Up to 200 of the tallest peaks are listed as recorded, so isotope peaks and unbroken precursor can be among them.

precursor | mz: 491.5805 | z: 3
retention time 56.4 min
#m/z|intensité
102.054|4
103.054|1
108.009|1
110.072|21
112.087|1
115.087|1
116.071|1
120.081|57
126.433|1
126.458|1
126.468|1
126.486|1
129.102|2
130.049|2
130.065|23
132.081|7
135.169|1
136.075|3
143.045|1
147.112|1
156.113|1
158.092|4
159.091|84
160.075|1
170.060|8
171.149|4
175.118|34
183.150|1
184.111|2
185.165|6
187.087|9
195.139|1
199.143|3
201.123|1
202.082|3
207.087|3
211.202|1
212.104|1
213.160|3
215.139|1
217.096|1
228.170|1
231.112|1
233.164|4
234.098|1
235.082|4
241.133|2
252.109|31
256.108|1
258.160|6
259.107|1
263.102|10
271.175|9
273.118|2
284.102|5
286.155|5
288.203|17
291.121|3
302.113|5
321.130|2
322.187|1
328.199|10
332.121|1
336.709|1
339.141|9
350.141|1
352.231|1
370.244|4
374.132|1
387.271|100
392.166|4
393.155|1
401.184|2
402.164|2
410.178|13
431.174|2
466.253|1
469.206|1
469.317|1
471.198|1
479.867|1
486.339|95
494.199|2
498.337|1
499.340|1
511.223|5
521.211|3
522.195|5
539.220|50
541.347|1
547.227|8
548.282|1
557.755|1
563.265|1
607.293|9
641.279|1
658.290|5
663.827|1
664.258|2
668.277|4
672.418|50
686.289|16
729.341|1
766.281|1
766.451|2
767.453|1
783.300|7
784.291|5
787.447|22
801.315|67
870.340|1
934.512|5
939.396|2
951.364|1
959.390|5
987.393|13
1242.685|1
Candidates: {"HNSAEFDWVVIR": 0.99}
PTMs: none
Molecular formula: C67H97N19O19
Explained intensity: 85%
Bonds covered: 10 of 11
Observed mass: 1471.720 Da
Order not shown by the fragments: H1-N2
Peak identities:
102.05 imm. E
110.07 imm. H
112.09 imm. R-NH3
120.08 imm. F
158.09 y1-NH3
159.09 imm. W
171.15 int. VV-CO
175.12 y1
185.17 int. VI-CO
199.14 int. VV
202.08 int. NS
213.16 int. VI
234.10 b2-H2O
235.08 b2-NH3
252.11 b2
258.16 int. WV-CO
263.10 int. FD
271.18 y2-NH3
273.12 int. NSA
286.16 int. WV
288.20 y2
302.11 int. DW
321.13 b3-H2O
328.20 y5-NH3^2+
336.71 y5^2+
339.14 b3
370.24 y3-NH3
387.27 y3
392.17 b4-H2O
393.16 b4-NH3
401.18 int. DWV
402.16 int. NSAE
410.18 b4
469.32 y4-NH3
486.34 y4
494.20 b8^2+
511.22 a5
521.21 b5-H2O
522.20 b5-NH3
539.22 b5
658.29 a6
668.28 b6-H2O
672.42 y5
686.29 b6
783.30 b7-H2O
784.29 b7-NH3
787.45 y6
801.32 b7
934.51 y7
987.39 b8

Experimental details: This one is from Sordaria macrospora. Peptides were generated by digestion with trypsin.